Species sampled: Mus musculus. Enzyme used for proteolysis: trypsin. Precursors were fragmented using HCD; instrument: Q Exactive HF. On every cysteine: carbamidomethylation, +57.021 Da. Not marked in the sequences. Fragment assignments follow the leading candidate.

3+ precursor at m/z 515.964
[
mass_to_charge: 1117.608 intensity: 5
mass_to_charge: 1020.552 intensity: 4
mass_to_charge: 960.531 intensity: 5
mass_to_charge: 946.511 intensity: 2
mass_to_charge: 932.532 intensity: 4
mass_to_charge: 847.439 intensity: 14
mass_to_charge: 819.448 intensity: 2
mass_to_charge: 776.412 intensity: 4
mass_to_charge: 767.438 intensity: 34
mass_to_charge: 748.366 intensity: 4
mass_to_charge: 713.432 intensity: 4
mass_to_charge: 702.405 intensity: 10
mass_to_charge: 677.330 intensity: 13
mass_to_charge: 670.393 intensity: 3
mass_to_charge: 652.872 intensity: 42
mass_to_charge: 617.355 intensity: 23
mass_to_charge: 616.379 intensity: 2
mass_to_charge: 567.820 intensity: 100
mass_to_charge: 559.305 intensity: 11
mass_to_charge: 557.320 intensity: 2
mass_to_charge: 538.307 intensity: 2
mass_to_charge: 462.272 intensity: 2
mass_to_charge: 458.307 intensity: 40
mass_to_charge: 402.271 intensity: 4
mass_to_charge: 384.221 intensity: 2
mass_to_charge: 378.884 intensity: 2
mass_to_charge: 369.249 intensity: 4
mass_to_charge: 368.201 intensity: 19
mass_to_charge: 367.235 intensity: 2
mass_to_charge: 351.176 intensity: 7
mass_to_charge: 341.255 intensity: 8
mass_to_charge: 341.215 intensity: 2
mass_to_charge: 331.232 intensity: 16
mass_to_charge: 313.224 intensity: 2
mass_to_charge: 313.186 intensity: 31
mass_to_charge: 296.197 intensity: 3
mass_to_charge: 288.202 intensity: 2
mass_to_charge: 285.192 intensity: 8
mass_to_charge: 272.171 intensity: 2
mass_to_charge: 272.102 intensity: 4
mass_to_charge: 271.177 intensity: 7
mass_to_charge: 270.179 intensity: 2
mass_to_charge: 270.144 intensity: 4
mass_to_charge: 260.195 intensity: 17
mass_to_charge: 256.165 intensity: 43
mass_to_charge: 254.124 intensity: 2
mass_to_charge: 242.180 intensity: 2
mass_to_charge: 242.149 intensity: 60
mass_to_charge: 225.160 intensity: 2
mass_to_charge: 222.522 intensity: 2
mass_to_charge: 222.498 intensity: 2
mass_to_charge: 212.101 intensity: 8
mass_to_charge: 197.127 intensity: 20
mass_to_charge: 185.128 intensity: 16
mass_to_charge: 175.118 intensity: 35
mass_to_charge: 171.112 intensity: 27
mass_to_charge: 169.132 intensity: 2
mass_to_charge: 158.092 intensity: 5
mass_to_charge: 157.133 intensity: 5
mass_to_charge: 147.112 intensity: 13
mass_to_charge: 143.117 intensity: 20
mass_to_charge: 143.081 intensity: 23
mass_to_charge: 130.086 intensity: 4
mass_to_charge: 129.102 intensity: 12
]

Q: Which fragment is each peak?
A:
y10²⁺ 567.820
b3 242.149
y12²⁺ 652.872
y4 458.307
y1 175.118
y7 767.438
b4 313.186
int AV 171.112
y11²⁺ 617.355
b2 143.081
int VP 197.127
int AV-CO 143.117
int PNR 368.201
int PNRPPD 677.330
y10-NH3²⁺ 559.305
y13²⁺ 702.405
int PN 212.101
a4 285.192
y2-NH3 271.177
y10-NH3 1117.608
y1-NH3 158.092
y9-NH3 1020.552
int VP-CO 169.132
y8²⁺ 462.272
int VAV 270.179
int AVAV 341.215
y7²⁺ 384.221
int VAVP 367.235
y2 288.202

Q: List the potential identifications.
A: AAVAVPNRPPDAVLR, very strong